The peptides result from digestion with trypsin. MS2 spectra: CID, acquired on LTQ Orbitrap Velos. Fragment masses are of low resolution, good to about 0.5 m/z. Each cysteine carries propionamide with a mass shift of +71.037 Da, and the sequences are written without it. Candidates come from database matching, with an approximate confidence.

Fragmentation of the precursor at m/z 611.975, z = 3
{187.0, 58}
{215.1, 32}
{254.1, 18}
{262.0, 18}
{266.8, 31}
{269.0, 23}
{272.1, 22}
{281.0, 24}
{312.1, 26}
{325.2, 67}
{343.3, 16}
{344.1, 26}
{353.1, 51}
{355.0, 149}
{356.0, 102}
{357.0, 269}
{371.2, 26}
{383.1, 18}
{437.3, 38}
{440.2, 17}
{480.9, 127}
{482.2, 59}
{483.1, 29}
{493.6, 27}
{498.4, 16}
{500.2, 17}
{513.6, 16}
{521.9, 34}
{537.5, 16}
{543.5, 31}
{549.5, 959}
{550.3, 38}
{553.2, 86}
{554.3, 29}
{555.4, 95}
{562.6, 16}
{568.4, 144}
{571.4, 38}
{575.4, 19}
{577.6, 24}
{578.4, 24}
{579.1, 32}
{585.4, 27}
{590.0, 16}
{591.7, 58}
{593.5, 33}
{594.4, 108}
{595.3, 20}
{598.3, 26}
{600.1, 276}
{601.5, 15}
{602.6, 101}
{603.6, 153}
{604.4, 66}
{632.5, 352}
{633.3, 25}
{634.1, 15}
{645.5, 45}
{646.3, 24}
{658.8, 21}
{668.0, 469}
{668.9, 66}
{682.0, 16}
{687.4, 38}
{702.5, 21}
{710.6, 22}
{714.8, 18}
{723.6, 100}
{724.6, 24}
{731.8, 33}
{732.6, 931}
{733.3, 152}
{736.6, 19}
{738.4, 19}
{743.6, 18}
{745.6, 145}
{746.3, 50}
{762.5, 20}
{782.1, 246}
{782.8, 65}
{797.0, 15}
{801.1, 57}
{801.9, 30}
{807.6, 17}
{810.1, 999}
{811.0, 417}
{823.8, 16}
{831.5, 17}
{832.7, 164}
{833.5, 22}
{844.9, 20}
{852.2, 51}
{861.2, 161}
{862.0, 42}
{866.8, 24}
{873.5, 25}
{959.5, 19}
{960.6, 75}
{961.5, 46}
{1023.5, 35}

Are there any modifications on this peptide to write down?
Negative.

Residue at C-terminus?
Lysine (K)

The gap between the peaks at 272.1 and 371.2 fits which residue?
Taking the difference yields 99.1, in agreement with valine (V), residue mass 99.1.

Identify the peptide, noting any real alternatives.
- LGTVEAGGYIWHTTGSGK, 99%

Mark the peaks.
y7	687.4
y8	873.5
y11^2+	603.6
y12^2+	632.5
y13^2+	668.0
y14^2+	732.6
y15^2+	782.1
y16^2+	832.7
y16^3+	555.4
y17^2+	861.2
b3	272.1
b4	371.2
b6	571.4
y14-H2O^2+	723.6
b6-H2O	553.2
b6-H2O iso1	554.3

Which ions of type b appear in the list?
b3, b4 and b6.

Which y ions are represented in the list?
y7, y8, y11, y12, y13, y14, y15, y16 and y17.

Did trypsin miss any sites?
It has none.